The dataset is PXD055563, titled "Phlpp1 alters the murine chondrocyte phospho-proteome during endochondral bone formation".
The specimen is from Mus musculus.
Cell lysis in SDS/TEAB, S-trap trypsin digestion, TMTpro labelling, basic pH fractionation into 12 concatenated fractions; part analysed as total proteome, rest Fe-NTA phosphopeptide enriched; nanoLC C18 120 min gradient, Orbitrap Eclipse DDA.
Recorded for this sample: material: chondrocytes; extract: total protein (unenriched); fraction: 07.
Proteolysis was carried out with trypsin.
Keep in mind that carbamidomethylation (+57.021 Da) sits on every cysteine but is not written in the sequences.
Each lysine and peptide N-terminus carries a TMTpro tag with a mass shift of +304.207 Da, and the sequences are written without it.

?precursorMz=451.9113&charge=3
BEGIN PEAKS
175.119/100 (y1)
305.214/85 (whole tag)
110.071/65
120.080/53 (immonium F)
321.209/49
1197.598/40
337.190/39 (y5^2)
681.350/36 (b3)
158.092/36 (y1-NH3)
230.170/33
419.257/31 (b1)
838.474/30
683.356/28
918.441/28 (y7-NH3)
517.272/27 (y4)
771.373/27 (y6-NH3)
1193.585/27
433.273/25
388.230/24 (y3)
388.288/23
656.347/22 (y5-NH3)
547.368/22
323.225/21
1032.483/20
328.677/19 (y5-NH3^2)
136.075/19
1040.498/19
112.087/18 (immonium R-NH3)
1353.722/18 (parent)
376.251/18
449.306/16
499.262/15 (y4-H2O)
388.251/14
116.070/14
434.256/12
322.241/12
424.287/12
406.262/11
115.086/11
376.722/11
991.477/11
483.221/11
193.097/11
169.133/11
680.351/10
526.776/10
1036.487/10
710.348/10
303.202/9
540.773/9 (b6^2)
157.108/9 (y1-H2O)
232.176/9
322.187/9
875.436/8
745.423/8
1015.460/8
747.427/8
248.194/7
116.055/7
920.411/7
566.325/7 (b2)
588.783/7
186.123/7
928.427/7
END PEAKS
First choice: NFDRENVR (confidence 99%)
Mods: only the fixed ones
Formula: C51[13C]7H93N17[15N]2O18
Intensity explained: 45%
Precursor neutral mass: 1352.712 Da
Order taken from the database: none